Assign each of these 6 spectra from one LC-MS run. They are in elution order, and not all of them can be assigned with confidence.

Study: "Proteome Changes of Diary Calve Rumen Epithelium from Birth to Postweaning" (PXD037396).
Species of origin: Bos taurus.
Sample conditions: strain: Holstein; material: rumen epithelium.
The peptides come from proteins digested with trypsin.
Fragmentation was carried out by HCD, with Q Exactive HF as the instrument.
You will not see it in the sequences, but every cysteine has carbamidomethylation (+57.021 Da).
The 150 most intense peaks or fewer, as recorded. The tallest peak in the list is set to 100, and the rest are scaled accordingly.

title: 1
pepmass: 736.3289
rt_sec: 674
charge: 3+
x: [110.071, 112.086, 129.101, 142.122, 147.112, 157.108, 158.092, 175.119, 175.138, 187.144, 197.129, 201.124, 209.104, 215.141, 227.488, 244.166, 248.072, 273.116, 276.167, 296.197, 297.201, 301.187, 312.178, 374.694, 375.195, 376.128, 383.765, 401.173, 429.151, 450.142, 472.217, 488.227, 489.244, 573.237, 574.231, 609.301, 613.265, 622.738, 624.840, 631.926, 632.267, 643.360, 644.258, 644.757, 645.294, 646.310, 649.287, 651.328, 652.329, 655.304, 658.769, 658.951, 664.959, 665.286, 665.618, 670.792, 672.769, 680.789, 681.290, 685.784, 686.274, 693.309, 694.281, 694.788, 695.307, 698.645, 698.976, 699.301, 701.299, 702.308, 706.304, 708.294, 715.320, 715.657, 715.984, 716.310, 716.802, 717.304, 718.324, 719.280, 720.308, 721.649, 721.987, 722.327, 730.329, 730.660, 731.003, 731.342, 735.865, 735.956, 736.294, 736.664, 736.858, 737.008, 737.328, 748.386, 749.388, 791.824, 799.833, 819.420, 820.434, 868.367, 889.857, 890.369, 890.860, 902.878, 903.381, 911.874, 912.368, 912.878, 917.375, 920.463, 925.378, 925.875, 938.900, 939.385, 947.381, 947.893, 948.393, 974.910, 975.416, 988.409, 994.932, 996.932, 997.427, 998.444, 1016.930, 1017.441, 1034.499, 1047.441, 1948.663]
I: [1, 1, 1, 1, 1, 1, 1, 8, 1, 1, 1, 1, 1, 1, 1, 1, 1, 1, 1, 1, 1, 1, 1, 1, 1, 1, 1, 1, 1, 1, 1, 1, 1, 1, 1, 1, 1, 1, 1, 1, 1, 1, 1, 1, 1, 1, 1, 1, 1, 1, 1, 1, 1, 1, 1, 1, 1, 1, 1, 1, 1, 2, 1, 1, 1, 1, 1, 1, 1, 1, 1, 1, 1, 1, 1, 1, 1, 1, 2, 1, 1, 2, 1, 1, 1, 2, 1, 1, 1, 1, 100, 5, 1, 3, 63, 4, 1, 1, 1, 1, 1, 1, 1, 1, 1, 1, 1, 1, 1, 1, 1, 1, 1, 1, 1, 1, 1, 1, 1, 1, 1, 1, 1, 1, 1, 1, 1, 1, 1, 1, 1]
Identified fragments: none
Top candidate: none found

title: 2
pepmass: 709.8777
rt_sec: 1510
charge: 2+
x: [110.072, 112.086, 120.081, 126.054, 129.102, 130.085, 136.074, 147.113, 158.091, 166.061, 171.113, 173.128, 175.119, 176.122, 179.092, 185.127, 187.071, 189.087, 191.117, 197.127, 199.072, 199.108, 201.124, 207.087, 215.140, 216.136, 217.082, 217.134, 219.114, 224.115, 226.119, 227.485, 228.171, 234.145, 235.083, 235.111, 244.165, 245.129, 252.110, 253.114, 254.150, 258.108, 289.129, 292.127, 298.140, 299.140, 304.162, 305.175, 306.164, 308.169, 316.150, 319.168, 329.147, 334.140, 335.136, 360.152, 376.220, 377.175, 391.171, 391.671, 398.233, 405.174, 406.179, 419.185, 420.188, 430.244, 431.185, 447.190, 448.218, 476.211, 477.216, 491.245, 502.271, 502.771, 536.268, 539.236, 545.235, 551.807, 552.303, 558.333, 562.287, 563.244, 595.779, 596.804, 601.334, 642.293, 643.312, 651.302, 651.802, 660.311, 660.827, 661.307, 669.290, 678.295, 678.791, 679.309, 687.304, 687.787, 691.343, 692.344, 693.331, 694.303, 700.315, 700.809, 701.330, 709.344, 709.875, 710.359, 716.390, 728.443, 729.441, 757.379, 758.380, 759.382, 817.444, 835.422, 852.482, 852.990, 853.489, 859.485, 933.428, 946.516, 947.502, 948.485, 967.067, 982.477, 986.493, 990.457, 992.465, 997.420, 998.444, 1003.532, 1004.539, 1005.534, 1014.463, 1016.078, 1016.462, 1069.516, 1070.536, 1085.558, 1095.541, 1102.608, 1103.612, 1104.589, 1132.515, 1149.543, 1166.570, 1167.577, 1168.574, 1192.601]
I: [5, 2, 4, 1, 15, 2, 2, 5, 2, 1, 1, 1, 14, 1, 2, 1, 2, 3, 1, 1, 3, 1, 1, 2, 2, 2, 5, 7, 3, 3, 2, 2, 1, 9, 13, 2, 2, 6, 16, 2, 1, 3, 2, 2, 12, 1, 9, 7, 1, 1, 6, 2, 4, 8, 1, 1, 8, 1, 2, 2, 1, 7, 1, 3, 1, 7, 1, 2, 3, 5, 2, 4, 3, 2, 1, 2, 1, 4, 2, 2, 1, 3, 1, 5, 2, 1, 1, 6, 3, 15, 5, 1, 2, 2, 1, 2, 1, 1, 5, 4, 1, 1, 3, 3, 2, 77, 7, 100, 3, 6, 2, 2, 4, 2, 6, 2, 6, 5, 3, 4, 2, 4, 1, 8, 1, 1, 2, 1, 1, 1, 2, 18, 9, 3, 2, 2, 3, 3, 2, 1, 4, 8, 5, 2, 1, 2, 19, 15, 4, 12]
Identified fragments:
y1 +R: 175.119
y4 +PTG: 430.244
y5 +K: 558.333
y7 +GL: 728.443
y8 +M: 859.485
y9 +S: 946.516
y10 +G: 1003.532
y10++: 502.271
y11 +V: 1102.608
y11++: 551.807
y12++ +V: 601.334
b2 +DT: 217.082
b3 +V: 316.150
b11: 1085.558
y1-NH3: 158.091
b2-H2O: 199.072
b3-H2O: 298.140
a2: 189.087
R-NH3 immonium: 112.086
y1 M+1: 176.122
y10++ M+1: 502.771
y7 M+1: 729.441
y10 M+1: 1004.539
y10 M+2: 1005.534
y11 M+1: 1103.612
Top candidate: DTVVGSMGLKPTGR as its M+1 isotope
Reliability: 0.99
Alternative assignments: none close

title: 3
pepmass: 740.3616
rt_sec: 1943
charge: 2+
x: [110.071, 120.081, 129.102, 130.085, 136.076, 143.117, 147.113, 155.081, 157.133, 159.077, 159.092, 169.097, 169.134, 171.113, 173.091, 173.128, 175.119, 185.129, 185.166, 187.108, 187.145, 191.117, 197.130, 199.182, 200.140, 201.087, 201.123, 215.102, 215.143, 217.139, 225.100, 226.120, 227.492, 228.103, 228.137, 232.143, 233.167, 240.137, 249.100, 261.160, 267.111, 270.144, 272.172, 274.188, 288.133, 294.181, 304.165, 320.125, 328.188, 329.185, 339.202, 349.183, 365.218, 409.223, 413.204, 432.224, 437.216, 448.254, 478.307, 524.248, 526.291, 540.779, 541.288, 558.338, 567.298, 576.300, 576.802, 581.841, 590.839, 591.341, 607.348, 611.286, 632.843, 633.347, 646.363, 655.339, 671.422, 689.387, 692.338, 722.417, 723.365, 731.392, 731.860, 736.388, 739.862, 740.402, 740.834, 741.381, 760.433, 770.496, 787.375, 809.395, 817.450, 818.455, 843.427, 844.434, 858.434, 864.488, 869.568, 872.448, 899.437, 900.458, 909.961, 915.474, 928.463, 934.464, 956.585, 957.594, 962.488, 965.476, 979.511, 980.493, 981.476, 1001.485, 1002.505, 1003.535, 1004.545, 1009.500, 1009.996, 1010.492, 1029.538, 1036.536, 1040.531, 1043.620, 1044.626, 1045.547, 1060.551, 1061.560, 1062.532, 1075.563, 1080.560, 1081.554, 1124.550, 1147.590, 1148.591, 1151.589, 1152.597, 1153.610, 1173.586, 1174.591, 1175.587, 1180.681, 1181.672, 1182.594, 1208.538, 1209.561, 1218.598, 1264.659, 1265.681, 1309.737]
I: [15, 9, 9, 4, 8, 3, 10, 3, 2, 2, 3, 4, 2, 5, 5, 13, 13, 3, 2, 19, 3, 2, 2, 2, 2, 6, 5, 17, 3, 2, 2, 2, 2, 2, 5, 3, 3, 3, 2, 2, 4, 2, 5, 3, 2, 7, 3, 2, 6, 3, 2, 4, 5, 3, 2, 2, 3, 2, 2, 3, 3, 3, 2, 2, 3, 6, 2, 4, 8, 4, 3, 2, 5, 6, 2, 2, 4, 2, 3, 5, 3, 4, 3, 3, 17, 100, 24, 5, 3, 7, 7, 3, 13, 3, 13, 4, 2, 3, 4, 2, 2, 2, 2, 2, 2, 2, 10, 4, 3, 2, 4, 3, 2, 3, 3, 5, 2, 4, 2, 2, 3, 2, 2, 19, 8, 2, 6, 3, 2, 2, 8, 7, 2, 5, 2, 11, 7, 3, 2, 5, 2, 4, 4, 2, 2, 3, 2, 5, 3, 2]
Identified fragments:
y1 +R: 175.119
y3 +SS: 349.183
y4 +V: 448.254
y6 +QL: 689.387
y7 +A: 760.433
y8 +G: 817.450
y8++: 409.223
y9 +W: 1003.535
y10 +G: 1060.551
y11 +S: 1147.590
b2 +GT: 159.077
precursor-NH3++: 731.860
W immonium: 159.092
y8 M+1: 818.455
y9 M+1: 1004.545
y10 M+1: 1061.560
y11 M+1: 1148.591
Top candidate: GTSSSGWGAQLVSSR
Reliability: 0.90
Alternative assignments: none close

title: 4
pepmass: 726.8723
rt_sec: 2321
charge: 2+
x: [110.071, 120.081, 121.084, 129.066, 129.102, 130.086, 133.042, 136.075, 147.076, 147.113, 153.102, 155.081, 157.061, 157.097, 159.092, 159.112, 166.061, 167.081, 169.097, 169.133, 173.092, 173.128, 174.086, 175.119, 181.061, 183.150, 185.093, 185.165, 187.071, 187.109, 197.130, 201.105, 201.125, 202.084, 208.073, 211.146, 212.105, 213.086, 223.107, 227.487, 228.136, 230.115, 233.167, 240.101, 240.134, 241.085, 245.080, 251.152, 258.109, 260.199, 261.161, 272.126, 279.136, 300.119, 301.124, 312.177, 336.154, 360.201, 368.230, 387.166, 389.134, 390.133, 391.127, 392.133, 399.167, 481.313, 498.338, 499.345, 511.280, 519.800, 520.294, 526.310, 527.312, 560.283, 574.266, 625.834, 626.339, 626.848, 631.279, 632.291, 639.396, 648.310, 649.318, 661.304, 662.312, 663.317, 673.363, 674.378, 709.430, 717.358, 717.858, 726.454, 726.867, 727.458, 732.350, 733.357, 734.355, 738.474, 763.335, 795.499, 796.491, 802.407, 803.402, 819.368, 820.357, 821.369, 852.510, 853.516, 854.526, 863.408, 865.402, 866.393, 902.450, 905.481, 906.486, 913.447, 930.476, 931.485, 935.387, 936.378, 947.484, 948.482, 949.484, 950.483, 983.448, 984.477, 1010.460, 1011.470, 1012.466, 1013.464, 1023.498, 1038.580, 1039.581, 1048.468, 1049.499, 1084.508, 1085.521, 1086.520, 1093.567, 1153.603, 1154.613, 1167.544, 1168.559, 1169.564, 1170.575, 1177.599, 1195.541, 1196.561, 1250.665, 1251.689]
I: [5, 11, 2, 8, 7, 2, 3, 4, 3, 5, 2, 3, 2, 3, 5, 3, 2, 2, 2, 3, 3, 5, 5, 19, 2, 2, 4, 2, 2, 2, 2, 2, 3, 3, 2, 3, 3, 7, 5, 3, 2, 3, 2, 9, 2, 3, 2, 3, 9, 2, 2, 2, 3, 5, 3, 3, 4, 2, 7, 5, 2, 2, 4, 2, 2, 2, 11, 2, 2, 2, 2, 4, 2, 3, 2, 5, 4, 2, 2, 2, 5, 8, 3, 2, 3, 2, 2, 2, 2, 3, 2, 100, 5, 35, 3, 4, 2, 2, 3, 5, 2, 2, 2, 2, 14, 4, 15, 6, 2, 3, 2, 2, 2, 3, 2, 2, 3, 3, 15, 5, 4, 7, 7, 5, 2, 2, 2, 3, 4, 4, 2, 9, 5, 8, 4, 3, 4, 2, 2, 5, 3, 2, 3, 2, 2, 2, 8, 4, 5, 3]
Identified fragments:
y1 +R: 175.119
y2 +H: 312.177
y4 +TL: 526.310
y5 +I: 639.396
y6 +V: 738.474
y7 +G: 795.499
y8 +G: 852.510
y9 +W: 1038.580
y9++: 519.800
y10 +D: 1153.603
y11 +P: 1250.665
y11++: 625.834
b2 +NS: 202.084
y9-NH3++: 511.280
b10-NH3: 1010.460
a2: 174.086
precursor-H2O++: 717.358
SPD internal: 300.119
PDW internal: 399.167
H immonium: 110.071
W immonium: 159.092
y4 M+1: 527.312
y11++ M+1: 626.339
precursor-H2O++ M+1: 717.858
y8 M+1: 853.516
y8 M+2: 854.526
b10-NH3 M+1: 1011.470
b10-NH3 M+2: 1012.466
b10-NH3 M+3: 1013.464
y9 M+1: 1039.581
y10 M+1: 1154.613
Top candidate: NSPDWGGVITLHR as its M+1 isotope
Reliability: 0.99
Alternative assignments: none close

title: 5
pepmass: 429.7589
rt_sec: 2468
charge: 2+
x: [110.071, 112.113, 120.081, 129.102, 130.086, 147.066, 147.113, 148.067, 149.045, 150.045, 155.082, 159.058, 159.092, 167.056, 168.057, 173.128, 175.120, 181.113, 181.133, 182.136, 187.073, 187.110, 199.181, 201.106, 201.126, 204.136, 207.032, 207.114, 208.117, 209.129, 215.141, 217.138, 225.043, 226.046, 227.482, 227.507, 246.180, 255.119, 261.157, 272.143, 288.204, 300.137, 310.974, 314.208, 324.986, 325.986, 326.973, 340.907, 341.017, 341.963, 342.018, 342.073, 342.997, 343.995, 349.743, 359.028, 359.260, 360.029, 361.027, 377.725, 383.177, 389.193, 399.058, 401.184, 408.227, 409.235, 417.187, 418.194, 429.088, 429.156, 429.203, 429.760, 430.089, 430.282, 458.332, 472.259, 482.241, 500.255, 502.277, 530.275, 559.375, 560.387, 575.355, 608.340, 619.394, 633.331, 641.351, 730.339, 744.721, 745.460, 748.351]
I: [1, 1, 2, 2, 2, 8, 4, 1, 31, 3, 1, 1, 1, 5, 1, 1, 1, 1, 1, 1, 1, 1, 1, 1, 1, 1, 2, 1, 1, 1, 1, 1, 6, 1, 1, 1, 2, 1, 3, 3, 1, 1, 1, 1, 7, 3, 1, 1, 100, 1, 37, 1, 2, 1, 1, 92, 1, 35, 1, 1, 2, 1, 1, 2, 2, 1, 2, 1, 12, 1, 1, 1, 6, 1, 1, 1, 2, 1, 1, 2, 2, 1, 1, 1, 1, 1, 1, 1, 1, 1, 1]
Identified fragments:
y1 +K: 147.113
y2 +V: 246.180
y3 +I: 359.260
y4 +V: 458.332
y5 +T: 559.375
b2 +[Delta:H(2)C(2)]-CL: 300.137
b3 +T: 401.184
b4 +V: 500.255
y1-H2O: 129.102
y1-NH3: 130.086
b3-H2O: 383.177
b4-H2O: 482.241
a1: 159.058
a2: 272.143
a4: 472.259
precursor++: 429.760
Top candidate: [Delta:H(2)C(2)]-CLTVIVK
Reliability: 0.40
Alternative assignments: none close

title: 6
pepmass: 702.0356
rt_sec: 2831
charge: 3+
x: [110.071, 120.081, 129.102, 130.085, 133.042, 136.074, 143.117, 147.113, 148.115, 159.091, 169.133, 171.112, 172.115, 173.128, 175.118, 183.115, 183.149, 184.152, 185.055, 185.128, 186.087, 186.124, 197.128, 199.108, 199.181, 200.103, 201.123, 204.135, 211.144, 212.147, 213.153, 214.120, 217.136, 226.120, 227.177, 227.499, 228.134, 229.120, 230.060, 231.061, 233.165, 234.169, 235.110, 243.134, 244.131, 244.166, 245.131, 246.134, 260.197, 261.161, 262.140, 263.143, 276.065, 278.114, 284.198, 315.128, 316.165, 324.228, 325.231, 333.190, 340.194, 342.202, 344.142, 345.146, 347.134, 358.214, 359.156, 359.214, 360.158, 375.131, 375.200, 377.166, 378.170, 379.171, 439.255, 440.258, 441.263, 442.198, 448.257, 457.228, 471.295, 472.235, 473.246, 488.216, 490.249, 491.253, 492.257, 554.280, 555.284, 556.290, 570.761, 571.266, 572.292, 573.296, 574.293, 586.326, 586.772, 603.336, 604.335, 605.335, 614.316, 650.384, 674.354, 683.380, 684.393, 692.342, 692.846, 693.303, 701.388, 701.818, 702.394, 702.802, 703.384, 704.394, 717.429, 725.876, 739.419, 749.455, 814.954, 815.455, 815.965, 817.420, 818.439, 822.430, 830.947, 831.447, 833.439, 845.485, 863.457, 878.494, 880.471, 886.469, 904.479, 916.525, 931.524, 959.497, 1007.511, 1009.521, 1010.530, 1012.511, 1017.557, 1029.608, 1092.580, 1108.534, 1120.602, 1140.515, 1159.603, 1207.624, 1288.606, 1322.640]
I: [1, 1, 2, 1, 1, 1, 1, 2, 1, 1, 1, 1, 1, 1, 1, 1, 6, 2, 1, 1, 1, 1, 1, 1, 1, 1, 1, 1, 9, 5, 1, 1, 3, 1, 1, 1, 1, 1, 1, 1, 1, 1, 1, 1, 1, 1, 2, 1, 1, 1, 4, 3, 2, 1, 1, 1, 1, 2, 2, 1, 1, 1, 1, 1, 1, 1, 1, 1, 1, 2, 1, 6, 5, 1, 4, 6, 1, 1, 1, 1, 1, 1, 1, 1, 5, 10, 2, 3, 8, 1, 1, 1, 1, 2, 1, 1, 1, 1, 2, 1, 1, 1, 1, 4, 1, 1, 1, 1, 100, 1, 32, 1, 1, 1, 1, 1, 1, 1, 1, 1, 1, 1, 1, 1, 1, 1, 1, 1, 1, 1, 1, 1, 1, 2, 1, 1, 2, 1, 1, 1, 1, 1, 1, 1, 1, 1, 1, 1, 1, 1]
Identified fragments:
y1 +K: 147.113
y2 +I: 260.197
y4++ +NI: 244.166
y5 +Y: 650.384
y6 +V: 749.455
y7 +E: 878.494
y9 +DV: 1092.580
y10 +N[Deamidated]: 1207.624
y11 +D: 1322.640
y12++ +K: 725.876
y14++ +PL: 830.947
b2 +ML: 245.131
b3 +A: 316.165
b9: 1012.511
y1-H2O: 129.102
y1-NH3: 130.085
y14-NH3++: 822.430
y15-NH3++: 886.469
b8-NH3: 880.471
a2: 217.136
Y immonium: 136.074
y1 M+1: 148.115
b2 M+1: 246.134
y14++ M+1: 831.447
Top candidate: MLAQPLKDN[Deamidated]DVEVYNIIK
Reliability: 0.90
Alternative assignments: none close